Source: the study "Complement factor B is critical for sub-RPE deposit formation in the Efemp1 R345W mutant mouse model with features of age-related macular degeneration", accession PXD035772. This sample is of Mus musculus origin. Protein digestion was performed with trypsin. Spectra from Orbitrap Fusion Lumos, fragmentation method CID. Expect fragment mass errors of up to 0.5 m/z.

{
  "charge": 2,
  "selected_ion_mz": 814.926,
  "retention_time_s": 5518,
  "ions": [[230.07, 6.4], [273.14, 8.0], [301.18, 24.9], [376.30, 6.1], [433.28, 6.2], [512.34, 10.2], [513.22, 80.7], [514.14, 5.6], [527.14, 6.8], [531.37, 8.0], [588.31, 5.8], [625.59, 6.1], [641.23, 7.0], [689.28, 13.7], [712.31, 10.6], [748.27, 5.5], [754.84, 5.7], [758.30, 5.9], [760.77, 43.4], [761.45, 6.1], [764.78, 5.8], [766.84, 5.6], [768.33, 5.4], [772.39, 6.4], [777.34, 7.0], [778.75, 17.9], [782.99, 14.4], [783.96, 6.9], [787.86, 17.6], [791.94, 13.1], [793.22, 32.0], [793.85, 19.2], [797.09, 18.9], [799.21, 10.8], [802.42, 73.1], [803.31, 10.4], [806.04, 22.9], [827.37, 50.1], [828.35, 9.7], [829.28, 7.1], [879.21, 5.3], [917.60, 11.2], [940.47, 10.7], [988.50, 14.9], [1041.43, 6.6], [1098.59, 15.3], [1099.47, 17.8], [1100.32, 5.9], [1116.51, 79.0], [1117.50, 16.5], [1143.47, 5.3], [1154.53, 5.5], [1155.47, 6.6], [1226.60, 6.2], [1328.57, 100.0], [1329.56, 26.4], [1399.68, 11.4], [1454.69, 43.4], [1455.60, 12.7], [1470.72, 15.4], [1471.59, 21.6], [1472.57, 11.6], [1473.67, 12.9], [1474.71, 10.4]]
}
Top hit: [TMT6plex]-APDQADLTGGALDR
P(correct): 99%
Alternatives: none
Monoisotopic mass: 1627.8369 Da; Bonds covered: 11 of 13; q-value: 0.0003; Observed mass: 1627.837 Da
Peak labels:
- a1, 273.14
- b1, 301.18
- b3, 513.22
- y5, 531.37
- y6, 588.31
- b4, 641.23
- y7, 689.28
- b5, 712.31
- y8, 802.42
- y8 M+1, 803.31
- p-H2O++, 806.04
- b6, 827.37
- b6 M+1, 828.35
- y9, 917.60
- b7, 940.47
- y10, 988.50
- b8, 1041.43
- b9, 1098.59
- y11-NH3, 1099.47
- y11-NH3 M+1, 1100.32
- y11, 1116.51
- y11 M+1, 1117.50
- b10, 1155.47
- b11, 1226.60
- y13, 1328.57
- y13 M+1, 1329.56
- b13, 1454.69
- b13 M+1, 1455.60